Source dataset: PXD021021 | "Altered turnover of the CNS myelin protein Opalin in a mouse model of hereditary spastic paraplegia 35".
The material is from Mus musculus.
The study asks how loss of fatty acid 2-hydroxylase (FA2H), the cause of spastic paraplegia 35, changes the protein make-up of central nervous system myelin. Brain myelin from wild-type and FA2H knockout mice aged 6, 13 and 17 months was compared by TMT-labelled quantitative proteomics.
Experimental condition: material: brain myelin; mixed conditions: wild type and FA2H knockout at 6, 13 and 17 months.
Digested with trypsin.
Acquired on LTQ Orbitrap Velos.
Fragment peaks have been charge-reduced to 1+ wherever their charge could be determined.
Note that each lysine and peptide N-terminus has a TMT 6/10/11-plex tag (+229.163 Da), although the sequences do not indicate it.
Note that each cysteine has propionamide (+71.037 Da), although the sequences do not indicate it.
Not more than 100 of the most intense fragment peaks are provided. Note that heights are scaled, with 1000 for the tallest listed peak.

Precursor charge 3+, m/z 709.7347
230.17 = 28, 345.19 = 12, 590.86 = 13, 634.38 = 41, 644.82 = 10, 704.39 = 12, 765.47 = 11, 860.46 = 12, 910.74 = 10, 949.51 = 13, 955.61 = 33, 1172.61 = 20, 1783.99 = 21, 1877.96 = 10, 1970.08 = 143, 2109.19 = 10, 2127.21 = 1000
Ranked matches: {"DGPVKPQSPEEEK": 0.90}
Elemental formula: C85[13C]12H158N19[15N]3O30; Monoisotopic mass: 2126.1828 Da; Mass error: -0.2 ppm; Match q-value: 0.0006; Observed mass: 2126.182 Da; Stretches of unproven order: G2-K5, P6-Q7, P9-K13
Fragment annotation: 230.17 = tag ion, 345.19 = b1+, 590.86 = b7++, 634.38 = b8++, 860.46 = y5+, 955.61 = b5+, 1172.61 = y8+, 2127.21 = parent+